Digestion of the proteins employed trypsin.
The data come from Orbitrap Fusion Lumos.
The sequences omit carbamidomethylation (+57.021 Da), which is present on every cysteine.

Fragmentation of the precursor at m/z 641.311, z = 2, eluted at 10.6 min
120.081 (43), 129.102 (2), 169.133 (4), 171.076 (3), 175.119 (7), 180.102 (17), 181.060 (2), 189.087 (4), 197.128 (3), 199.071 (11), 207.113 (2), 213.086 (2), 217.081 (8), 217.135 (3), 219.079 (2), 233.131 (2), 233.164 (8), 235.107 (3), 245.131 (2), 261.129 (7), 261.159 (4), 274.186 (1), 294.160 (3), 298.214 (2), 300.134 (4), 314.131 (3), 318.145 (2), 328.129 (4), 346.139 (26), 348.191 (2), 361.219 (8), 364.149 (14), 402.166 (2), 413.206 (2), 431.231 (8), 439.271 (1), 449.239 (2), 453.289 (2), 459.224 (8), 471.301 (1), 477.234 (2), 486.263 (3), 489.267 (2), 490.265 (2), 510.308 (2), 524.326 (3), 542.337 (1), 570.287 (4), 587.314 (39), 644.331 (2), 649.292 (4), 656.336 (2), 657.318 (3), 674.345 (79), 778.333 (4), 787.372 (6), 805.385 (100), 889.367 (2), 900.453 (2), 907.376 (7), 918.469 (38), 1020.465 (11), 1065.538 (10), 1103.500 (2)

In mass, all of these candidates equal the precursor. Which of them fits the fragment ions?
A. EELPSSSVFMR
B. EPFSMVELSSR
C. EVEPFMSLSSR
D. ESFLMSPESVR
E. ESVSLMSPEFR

Answer D: ESFLMSPESVR. Matched b and y fragment ions: 1 for A, 2 for B, 2 for C, 13 for D and 3 for E.

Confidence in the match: firm
Ions assigned: 175.119 (y1), 274.186 (y2), 361.219 (y3), 490.265 (y4), 587.314 (y5), 294.160 (y5^2), 674.345 (y6), 805.385 (y7), 918.469 (y8), 1065.538 (y9), 217.081 (b2), 364.149 (b3), 477.234 (b4), 570.287 (y5-17), 656.336 (y6-18), 657.318 (y6-17), 787.372 (y7-18), 900.453 (y8-18), 199.071 (b2-18), 346.139 (b3-18), 459.224 (b4-18), 189.087 (a2), 449.239 (a4), 207.113 (int SF-28), 217.135 (int LM-28), 219.079 (int MS), 233.164 (int FL-28), 235.107 (int SF), 245.131 (int LM), 261.159 (int FL), 314.131 (int SPE), 348.191 (int SFL), 120.081 (imm. F)